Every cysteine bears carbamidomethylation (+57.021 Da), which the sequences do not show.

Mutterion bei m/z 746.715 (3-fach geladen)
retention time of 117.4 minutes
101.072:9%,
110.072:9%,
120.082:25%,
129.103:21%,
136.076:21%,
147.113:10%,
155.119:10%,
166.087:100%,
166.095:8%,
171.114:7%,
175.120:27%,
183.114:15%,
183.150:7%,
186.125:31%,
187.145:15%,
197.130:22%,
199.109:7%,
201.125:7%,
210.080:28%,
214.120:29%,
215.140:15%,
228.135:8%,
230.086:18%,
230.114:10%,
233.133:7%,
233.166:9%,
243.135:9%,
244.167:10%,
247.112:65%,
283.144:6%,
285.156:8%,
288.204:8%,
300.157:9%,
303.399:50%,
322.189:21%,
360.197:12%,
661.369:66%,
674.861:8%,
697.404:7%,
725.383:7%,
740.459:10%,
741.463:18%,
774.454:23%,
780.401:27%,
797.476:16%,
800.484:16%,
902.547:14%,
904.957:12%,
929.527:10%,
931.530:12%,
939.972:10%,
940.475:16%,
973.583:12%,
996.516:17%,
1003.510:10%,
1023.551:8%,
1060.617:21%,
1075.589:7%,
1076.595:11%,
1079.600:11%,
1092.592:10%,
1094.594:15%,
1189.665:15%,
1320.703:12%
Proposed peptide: VM[Oxidation]IATQEEMESAKLPLEFR
How sure: 99%
Runners-up: none
Formula: C97H160N24O32S2 | Theoretical neutral mass: 2237.1072 Da | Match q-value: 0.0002 | Protein: NADH dehydrogenase [ubiquinone] 1 beta subcomplex subunit 7 (ND-B18, Q9VXZ0) | Residues: 36-54 | Precursor neutral mass: 2237.123 Da
Matched peaks: 101.072 (imm. Q) | 120.082 (imm. F) | 175.120 (y_1) | 183.114 (b_2-CH4SO) | 247.112 (b_2) | 322.189 (y_2) | 360.197 (b_3) | 661.369 (y_5) | 725.383 (y_12²⁺) | 774.454 (y_6) | 902.547 (y_7) | 939.972 (y_16²⁺) | 940.475 (y_16²⁺ M+1) | 973.583 (y_8) | 996.516 (y_17²⁺) | 1060.617 (y_9) | 1189.665 (y_10) | 1320.703 (y_11)

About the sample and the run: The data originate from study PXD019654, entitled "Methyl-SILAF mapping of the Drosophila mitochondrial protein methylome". Species: Drosophila melanogaster. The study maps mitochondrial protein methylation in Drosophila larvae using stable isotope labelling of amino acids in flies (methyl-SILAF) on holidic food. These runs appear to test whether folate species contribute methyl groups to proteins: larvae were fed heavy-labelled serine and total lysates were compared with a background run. Enzymatic digestion was performed using trypsin. The technique used to fragment the peptides was HCD.